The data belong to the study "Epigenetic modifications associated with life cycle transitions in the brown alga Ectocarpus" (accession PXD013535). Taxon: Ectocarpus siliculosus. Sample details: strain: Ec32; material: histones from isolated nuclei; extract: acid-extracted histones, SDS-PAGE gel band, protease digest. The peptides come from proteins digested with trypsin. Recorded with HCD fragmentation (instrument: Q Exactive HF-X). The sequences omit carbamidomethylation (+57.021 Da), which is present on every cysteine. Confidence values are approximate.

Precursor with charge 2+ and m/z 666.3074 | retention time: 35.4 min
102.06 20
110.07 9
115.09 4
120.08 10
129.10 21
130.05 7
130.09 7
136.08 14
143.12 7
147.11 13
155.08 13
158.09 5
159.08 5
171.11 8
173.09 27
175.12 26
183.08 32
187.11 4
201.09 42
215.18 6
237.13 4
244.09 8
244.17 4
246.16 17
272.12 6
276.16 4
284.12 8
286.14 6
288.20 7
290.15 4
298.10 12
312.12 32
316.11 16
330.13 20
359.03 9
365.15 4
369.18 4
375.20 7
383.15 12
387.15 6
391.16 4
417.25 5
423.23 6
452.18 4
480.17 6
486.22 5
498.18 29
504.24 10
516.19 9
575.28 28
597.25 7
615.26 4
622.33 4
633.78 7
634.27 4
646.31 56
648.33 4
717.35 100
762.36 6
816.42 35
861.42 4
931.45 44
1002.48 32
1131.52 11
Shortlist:
1) EAEADVAAAEEAR (prob. 99%)
Molecular formula: C53H86N16O24; Calculated mass: 1330.6001 Da; Precursor mass error: +0.1 ppm; Matched intensity: 74%; Bonds covered: 11 of 12; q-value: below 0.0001; Source protein: Uncharacterized protein (Esi_0026_0095, D8LJL6); Residues: 70-82
What each peak is: 102.06: a1, 143.12: int VA-CO, 158.09: y1-NH3, 171.11: int VA, 173.09: a2, 175.12: y1, 183.08: b2-H2O, 201.09: b2, 246.16: y2, 272.12: int AEA, 286.14: int ADV, 298.10: int EAD-H2O, 312.12: b3-H2O, 316.11: int EAD, 330.13: b3, 375.20: y3, 383.15: b4-H2O, 498.18: b5-H2O, 504.24: y4, 516.19: b5, 575.28: y5, 597.25: b6-H2O, 615.26: b6, 646.31: y6, 717.35: y7, 816.42: y8, 931.45: y9, 1002.48: y10, 1131.52: y11